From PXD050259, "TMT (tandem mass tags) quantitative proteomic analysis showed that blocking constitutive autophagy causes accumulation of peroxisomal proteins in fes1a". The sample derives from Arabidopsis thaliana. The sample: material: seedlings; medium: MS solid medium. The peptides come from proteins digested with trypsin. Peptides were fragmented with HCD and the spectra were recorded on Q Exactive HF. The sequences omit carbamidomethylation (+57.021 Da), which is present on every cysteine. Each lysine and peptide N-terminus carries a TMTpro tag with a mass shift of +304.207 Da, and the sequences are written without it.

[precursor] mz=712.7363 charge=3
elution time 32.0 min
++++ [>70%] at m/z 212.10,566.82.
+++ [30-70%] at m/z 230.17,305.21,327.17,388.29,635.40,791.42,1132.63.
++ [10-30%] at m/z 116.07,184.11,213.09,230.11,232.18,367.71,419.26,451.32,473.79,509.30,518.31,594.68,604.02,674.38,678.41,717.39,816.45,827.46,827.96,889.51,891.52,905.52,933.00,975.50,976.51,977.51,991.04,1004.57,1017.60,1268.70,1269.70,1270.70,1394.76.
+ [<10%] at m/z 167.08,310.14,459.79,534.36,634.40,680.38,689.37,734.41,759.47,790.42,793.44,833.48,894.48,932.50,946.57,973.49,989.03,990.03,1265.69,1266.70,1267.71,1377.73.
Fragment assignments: b(8)++ = 566.82, y(2)-H2O+ = 212.10, b(8)+ = 1132.63, cleaved tag = 305.21, y(3)+ = 327.17, GSTK internal = 678.41, b(12)++ = 905.52, b(5)-NH3+ = 816.45, y(1)+ = 116.07, b(7)++ = 509.30, y(7)+ = 1004.57, b(4)++ = 367.71, b(6)++ = 473.79, b(4)-NH3+ = 717.39, b(7)+ = 1017.60, y(2)+ = 230.11, y(2)-NH3+ = 213.09, y(3)-NH3+ = 310.14, b(11)+ = 1377.73, b(6)+ = 946.57, b(4)+ = 734.41, b(5)+ = 833.48, y(4)+ = 759.47, b(11)++ = 689.37
Likeliest peptide: SRGEVIAN[Deamidated]GSTKPNP, probability 0.99
PTMs: deamidation on N8 | Calculated mass: 2135.1832 Da | Precursor mass error: +1.8 ppm | Matched intensity: 48% | Backbone bonds with an ion: 9 of 14 | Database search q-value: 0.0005 | Measured neutral mass: 2135.187 Da